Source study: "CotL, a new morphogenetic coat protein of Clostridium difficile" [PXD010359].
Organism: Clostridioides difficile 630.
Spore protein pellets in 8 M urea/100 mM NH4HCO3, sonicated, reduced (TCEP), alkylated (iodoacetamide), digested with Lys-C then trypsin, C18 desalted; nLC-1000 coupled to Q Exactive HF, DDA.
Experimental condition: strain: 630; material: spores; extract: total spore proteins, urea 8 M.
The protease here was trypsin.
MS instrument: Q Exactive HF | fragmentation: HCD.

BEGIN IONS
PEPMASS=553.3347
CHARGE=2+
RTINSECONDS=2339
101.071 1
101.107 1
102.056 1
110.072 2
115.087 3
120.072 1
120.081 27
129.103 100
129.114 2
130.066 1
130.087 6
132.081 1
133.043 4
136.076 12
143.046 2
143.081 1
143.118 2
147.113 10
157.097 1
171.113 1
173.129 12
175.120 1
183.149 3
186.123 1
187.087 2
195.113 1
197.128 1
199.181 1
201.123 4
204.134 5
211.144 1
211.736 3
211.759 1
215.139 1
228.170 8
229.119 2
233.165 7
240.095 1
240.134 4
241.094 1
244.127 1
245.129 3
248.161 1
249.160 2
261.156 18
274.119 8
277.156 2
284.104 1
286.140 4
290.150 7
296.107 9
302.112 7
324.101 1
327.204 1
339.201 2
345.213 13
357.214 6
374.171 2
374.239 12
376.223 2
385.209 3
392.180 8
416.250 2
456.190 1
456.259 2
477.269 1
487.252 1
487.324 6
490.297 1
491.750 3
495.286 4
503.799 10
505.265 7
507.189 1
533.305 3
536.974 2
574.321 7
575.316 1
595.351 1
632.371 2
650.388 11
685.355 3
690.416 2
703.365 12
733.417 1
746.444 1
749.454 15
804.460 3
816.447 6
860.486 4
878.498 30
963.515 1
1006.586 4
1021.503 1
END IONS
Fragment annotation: y1 +K at 147.113 | y2 +G at 204.134 | y3 +G at 261.156 | y4 +I at 374.239 | y5 +L at 487.324 | y6 +Y at 650.388 | y7 +V at 749.454 | y8 +E at 878.498 | y9 +K at 1006.586 | y9++ at 503.799 | b2 +VK at 228.170 | b3 +E at 357.214 | y1-H2O at 129.103 | y1-NH3 at 130.087 | y2-H2O at 186.123 | y3-NH3 at 244.127 | y8-H2O at 860.486 | y9-NH3++ at 495.286 | b2-NH3 at 211.144 | b3-H2O at 339.201 | internal-EVY-H2O at 374.171 | internal-VYL at 376.223 | internal-EVY at 392.180 | internal-EVYL at 505.265 | K immonium at 101.107 | E immonium at 102.056 | Y immonium at 136.076
Ranking:
* VKEVYLIGGK	high, 99%
Chemical formula: C52H88N12O14
Calculated monoisotopic mass: 1104.6543 Da
Error: +0.5 ppm
Share of listed intensity explained: 57%
Backbone bonds with an ion: 9 of 9
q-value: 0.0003
Source protein: Cell wall binding protein cwp27 (cwp27, Q188M7)
Organism: Clostridioides difficile
Neutral mass: 1104.655 Da
Residues whose order the peaks leave open: none
Likely interfering peptide: AAFIEGTAPTK (2+, m/z 553.30): b2 at 143.081 | y2 at 248.161 | b3 at 290.150 | y3 at 345.213 | y4 at 416.250 | y6 at 574.321 | y7 at 703.365 | y8 at 816.447 | y9 at 963.515